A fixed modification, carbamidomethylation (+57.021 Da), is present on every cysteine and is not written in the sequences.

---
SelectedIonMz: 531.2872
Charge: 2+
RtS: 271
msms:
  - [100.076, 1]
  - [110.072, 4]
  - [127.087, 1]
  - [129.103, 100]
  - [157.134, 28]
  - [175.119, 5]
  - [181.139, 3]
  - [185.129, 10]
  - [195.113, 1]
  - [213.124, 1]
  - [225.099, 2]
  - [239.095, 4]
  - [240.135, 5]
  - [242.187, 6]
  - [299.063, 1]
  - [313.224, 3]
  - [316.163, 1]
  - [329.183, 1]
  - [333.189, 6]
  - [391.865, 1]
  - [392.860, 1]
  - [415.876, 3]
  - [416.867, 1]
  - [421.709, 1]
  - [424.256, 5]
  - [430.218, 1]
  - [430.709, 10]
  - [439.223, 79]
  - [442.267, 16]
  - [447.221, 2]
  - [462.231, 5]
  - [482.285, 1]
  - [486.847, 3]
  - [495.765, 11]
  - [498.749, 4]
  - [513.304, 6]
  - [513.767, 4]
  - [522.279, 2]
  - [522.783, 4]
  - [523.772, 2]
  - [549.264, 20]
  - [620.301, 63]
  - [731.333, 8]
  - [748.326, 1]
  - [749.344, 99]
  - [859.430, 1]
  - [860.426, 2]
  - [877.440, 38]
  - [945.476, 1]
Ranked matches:
1) ALKEASESAR (99%)
Calculated mass: 1060.5513 Da; Mass error: +8.1 ppm; Matched intensity: 73%; Cleavages seen: 8 of 9; Protein: High affinity nerve growth factor receptor (NTRK1, P04629); Taxon: Homo sapiens; Measured neutral mass: 1060.560 Da; Order not shown by the fragments: S8-A9
Peak identities:
- 175.119: y1
- 333.189: y3
- 462.231: y4
- 549.264: y5
- 620.301: y6
- 749.344: y7
- 877.440: y8
- 439.223: y8++
- 495.765: y9++
- 185.129: b2
- 313.224: b3
- 442.267: b4
- 513.304: b5
- 316.163: y3-NH3
- 731.333: y7-H2O
- 859.430: y8-H2O
- 430.218: y8-H2O++
- 430.709: y8-NH3++
- 424.256: b4-H2O
- 157.134: a2
- 522.279: precursor-H2O++
- 242.187: int(LK)
- 329.183: int(KEA)

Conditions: Sample species: Homo sapiens. Conditions of this sample: strain: SH-SY5Y; material: cells; genotype: tetracycline-inducible TrkA expression, induced; treatment: NGF, unstimulated control (SILAC mix); method: Q Exactive, triple SILAC labelling; extract: TrkA interactome pull-down; silac time points: 0, 5, 10 min. Digestion enzyme: trypsin. Acquired with HCD fragmentation.